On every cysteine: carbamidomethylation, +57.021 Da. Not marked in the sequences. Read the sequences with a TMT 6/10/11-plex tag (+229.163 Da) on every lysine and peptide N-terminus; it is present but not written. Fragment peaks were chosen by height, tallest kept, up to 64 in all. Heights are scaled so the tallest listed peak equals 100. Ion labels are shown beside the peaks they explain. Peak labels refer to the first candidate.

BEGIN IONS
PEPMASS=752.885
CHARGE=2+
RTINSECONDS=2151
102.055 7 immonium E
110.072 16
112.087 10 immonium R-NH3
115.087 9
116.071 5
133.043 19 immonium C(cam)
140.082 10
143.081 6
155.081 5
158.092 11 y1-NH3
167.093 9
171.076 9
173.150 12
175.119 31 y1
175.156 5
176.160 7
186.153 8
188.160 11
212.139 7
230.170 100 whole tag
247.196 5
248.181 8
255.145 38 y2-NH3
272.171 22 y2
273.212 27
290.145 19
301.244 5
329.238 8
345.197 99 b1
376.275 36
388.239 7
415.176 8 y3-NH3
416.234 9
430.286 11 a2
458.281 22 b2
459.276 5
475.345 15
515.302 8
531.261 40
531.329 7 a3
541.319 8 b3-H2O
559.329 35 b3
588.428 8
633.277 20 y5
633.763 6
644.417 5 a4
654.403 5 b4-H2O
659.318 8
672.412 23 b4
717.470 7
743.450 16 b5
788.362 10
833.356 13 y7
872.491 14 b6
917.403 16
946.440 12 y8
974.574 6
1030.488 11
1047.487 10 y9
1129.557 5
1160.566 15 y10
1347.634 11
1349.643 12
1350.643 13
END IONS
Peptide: DLTIAESNCPR, near certain
Modified residues: only the fixed ones; Molecular formula: C59[13C]4H106N17[15N]O22S; Theoretical neutral mass: 1503.7554 Da; Explained intensity: 57%; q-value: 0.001; Protein match: Collagen alpha-3(VI) chain (COL6A3, P12111); Protein positions: 2431-2441; Precursor neutral mass: 1503.755 Da; Termini: one end was not made by the enzyme; Order not fixed by the main ion series: S7-C9

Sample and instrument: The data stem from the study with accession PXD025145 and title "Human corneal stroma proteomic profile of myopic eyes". Organism(s): Homo sapiens. The sample: run type: fraction series; material: corneal stroma tissue (surgical lenticule); clinical group: myopia; tmt channels: low myopia (3 pools) and high myopia (3 pools); fraction: fraction 2. Cleavage enzyme: trypsin. MS2 spectra: HCD, acquired on Q Exactive.